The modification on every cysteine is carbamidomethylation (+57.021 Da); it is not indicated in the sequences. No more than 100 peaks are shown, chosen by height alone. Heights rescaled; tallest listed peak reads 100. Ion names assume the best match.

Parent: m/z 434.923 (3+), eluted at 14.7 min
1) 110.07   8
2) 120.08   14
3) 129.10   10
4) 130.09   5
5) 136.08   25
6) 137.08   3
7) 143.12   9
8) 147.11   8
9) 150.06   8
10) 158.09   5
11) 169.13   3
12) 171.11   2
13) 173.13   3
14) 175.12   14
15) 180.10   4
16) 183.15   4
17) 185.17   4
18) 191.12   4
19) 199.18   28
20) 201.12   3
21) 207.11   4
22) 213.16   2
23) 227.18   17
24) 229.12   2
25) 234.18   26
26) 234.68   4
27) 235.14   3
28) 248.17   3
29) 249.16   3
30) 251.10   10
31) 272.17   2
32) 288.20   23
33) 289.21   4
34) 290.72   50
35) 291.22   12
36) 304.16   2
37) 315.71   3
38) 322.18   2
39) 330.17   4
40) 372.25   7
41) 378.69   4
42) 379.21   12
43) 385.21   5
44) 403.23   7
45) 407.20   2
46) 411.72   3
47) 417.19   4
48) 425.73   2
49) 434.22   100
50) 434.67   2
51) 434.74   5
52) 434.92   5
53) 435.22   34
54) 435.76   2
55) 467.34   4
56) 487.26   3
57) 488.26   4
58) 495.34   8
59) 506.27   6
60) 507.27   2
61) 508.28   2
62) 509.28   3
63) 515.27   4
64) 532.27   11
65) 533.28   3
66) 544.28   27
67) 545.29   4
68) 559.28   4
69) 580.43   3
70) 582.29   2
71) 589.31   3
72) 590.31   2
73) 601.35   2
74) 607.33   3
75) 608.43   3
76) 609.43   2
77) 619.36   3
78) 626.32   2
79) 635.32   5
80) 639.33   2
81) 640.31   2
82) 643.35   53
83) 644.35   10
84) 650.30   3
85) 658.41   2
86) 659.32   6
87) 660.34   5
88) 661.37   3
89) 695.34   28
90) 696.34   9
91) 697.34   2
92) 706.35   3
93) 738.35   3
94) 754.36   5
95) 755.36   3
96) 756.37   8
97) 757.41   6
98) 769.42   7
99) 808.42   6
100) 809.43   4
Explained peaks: y1 at 175.12, y2 at 288.20, y3 at 403.23, y4 at 532.27, y5 at 695.34, y6 at 808.42, b4 at 495.34, b4^2 at 248.17, b5 at 608.43, y1-NH3 at 158.09, y3-H2O at 385.21, a4 at 467.34, a5 at 580.43, prec^3 at 434.92, immonium Y at 136.08, immonium Y 13C at 137.08, y2 13C at 289.21, b5 13C at 609.43, y5 13C at 696.34, y5 13C2 at 697.34, y6 13C at 809.43
Candidate: RKPILYEDLR (99%)
PTMs: none | Molecular formula: C59H99N17O16 | Theoretical neutral mass: 1301.7456 Da | Intensity explained: 21% | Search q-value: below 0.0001 | Observed mass: 1301.747 Da

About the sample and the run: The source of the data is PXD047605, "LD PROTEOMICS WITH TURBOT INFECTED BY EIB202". The specimen is from Scophthalmus maximus. Sample conditions: material: liver lipid droplets; time: 48 hours post-injection; treatment: PBS injection (control). The enzyme used for digestion was trypsin. Fragmentation was carried out by HCD, with Q Exactive HF as the instrument.